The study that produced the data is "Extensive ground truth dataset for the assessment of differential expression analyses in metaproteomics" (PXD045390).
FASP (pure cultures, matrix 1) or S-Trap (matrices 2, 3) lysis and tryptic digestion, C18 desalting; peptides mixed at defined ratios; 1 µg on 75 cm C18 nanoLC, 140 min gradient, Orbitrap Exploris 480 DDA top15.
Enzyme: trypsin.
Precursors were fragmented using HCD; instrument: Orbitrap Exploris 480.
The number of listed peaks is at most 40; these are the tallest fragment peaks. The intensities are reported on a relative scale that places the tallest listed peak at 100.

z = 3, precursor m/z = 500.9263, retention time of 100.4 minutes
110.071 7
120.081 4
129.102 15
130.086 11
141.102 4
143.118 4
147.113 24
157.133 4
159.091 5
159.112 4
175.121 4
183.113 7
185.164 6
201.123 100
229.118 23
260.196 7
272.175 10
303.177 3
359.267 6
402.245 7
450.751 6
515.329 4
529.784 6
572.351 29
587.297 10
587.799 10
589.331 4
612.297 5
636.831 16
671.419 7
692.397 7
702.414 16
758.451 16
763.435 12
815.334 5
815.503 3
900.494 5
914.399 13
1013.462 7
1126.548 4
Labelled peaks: 147.113 y1 | 260.196 y2 | 359.267 y3 | 692.397 y6 | 763.435 y7 | 900.494 y8 | 450.751 y8++ | 529.784 y10++ | 587.297 y11++ | 636.831 y12++ | 229.118 b2 | 129.102 y1-H2O | 130.086 y1-NH3 | 201.123 a2 | 110.071 H immonium | 120.081 F immonium | 587.799 y11++ isotope
Matches:
- DLVDGTHAFADVLK	0.99
Mods: none
Mass error: -3.3 ppm
Matched intensity: 61%
Bond coverage: 9 of 13
Measured neutral mass: 1499.757 Da
Likely co-fragmented peptide: ESALQTLSVGLVQR, 3+, precursor 500.95. Ions: 175.121 y1 | 303.177 y2 | 402.245 y3 | 515.329 y4 | 572.351 y5 | 671.419 y6 | 758.451 y7